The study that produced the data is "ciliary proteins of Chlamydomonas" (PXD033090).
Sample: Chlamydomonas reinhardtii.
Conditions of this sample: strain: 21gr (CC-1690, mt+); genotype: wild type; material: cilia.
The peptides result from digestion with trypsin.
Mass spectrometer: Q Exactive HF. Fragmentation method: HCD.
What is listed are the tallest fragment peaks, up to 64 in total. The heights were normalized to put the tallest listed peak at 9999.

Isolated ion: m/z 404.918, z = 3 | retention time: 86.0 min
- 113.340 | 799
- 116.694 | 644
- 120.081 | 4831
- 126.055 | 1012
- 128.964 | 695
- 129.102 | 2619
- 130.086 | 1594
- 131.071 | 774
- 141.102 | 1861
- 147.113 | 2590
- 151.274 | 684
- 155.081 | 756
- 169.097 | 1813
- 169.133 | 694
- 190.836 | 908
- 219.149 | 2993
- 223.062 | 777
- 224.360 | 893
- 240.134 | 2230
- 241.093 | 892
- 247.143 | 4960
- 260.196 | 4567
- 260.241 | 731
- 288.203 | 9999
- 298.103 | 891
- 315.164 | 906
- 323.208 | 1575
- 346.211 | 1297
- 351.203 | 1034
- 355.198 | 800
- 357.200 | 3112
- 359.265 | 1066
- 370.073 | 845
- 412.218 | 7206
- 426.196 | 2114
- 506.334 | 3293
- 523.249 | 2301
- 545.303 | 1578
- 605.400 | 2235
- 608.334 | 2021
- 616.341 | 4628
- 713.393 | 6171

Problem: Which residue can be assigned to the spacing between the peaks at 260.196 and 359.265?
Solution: It works out to 99.069, which fits valine (V) (residue mass 99.068).

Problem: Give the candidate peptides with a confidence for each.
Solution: KEPGPVVFVLK
Chance of being right: 99%

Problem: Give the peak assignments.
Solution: [(120.081, "imm(F)"), (129.102, "y1-H2O"), (130.086, "y1-NH3"), (147.113, "y1"), (169.097, "b3-H2O++"), (240.134, "b2-H2O"), (260.196, "y2"), (346.211, "int(VVF)"), (351.203, "int(PGPV)"), (355.198, "b3"), (359.265, "y3"), (412.218, "b4"), (506.334, "y4"), (605.400, "y5"), (608.334, "b6")]

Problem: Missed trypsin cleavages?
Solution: No cut occurred after K1, so the count is 1.